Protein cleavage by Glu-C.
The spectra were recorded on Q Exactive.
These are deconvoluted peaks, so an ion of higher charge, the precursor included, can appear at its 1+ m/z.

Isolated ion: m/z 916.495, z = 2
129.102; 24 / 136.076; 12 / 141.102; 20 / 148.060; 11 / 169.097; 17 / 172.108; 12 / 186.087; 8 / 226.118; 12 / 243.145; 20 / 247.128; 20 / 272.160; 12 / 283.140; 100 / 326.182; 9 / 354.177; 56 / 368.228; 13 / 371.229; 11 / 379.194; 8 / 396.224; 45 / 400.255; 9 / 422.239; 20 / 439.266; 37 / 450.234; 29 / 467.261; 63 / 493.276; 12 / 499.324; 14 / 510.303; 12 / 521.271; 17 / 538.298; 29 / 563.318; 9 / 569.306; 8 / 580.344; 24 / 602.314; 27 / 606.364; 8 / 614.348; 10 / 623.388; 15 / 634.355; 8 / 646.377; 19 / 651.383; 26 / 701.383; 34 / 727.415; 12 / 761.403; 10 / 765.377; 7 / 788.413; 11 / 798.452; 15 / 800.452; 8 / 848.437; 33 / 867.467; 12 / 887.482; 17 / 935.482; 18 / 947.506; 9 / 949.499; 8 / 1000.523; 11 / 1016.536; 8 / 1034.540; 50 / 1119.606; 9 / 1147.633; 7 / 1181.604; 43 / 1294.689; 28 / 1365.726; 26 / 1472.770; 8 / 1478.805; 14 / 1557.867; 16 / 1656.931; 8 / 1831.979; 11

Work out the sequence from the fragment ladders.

With a charge of 2+, the precursor at m/z 916.495 amounts to 1830.975 Da as a neutral molecule.

The y-ion series, read from the C-terminus, with a start of 19.018 (water plus a proton):
y1 148.060: +129.042 = E
y2 247.128: +99.068 = V
y? 646.377: +399.249 = a gap (residues unknown)
y? 761.403: +115.026 = D
y? 848.437: +87.034 = S
y? 947.506: +99.069 = V
y? 1034.540: +87.034 = S
y? 1181.604: +147.064 = F
y? 1294.689: +113.085 = L/I
y? 1365.726: +71.037 = A
y? 1478.805: +113.079 = L/I
Gap from the last y ion to MH+: 353.18 = a gap (residues unknown)

b ions, from the N-terminus, starting at a proton (1.007):
b2 169.097: +168.090 = maybe A + P; order not shown
b3 226.118: +57.021 = G
b4 354.177: +128.059 = Q
b5 467.261: +113.084 = L/I
b6 538.298: +71.037 = A
b7 651.383: +113.085 = L/I
b8 798.452: +147.069 = F
b? 1472.770: +674.318 = a gap (residues unknown)
Delta mass, final b ion to full peptide (MH+ minus water): 341.20 = a gap (residues unknown)

The complement of y 646.377 lies 286.16 from b 1472.770: a gap (residues unknown)
The complement of y 247.128 lies 113.09 from b 1472.770: L/I

Putting the steps together: [168.090 Da]GQLALFSVSD[286.16 Da]LVE. This is not a full sequence. Mass does not tell L from I, so L stands for either.

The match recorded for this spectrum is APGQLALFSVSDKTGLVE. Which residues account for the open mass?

168.090 = AP (calculated 168.090)
286.16 = KTG (calculated 286.164)
Total: 1830.973 Da calculated, 1830.975 Da from the precursor.

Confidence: 0.99
Interpreted peaks:
141.102  a2
148.060  y1
169.097  b2
186.087  int GQ
226.118  b3
247.128  y2
272.160  int TGL
283.140  int PGQ
326.182  a4
354.177  b4
371.229  int TGLV
396.224  int PGQL
400.255  int KTGL
439.266  a5
450.234  b5-NH3
467.261  b5
510.303  a6
521.271  b6-NH3
538.298  b6
580.344  int PGQLAL
623.388  a7
634.355  b7-NH3
646.377  y6
651.383  b7
761.403  y7
798.452  b8
848.437  y8
867.467  b9-H2O
947.506  y9
1034.540  y10
1181.604  y11
1294.689  y12
1365.726  y13
1472.770  b15
1478.805  y14
1831.979  parent